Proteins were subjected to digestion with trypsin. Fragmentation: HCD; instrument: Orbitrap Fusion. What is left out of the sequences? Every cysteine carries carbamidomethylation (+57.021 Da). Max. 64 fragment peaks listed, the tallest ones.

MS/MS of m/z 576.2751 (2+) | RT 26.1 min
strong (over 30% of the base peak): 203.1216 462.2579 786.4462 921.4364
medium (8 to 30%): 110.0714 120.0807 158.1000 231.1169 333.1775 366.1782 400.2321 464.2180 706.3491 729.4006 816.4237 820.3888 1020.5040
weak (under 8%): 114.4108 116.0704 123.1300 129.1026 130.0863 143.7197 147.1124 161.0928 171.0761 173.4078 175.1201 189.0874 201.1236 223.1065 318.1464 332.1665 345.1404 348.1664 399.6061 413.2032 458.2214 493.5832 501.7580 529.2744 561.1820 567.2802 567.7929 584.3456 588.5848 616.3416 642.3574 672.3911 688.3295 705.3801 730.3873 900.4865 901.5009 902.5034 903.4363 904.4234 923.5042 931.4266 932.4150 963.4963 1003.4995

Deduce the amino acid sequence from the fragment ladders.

Precursor m/z = 576.2751, charge = 2+, neutral mass = 1150.536 Da.

y series, reading in from the C-terminus, initial value water plus a proton (19.018):
y1 147.1124: +128.0946 = K
y(n) 333.1775: +186.0651 = maybe W, or A + D, or E + G; order not shown
y(n) 464.2180: +131.0405 = M
y(n) 706.3491: +242.1311 = maybe E + L/I, or K + N; order not shown
y(n) 820.3888: +114.0397 = N
y(n) 921.4364: +101.0476 = T
y(n) 1020.5040: +99.0676 = V
MH+ - last y ion: 131.04 = M

The b-ion series, read from the N-terminus, with a start of 1.007 (one proton):
b2 231.1169: +230.1096 = maybe E + T, or M + V; order not shown
b3 332.1665: +101.0496 = T
b(n) 688.3295: +356.1630 = a gap, not read here

Combined: MVTN[242.1311 Da]M[186.0651 Da]K. These steps give only the mass of each gap.

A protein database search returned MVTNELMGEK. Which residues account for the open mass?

EL weighs 242.127, for the gap of 242.1311.
GE weighs 186.064, for the gap of 186.0651.
Its calculated mass is 1150.536 Da, and the precursor gives 1150.536.

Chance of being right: 0.99
Matched peaks: 129.1026 is y(1)-H2O | 130.0863 is y(1)-NH3 | 147.1124 is y(1) | 201.1236 is int. VT | 203.1216 is a(2) | 231.1169 is b(2) | 332.1665 is b(3) | 333.1775 is y(3) | 345.1404 is int. TNE | 464.2180 is y(4) | 688.3295 is b(6) | 706.3491 is y(6) | 820.3888 is y(7) | 921.4364 is y(8) | 1020.5040 is y(9)
Likely also present: STFSSLEPGAR/2 at m/z 576.29, with 175.1201 is y(1) | 189.0874 is b(2) | 400.2321 is y(4) | 529.2744 is y(5) | 642.3574 is y(6) | 816.4237 is y(8) | 963.4963 is y(9)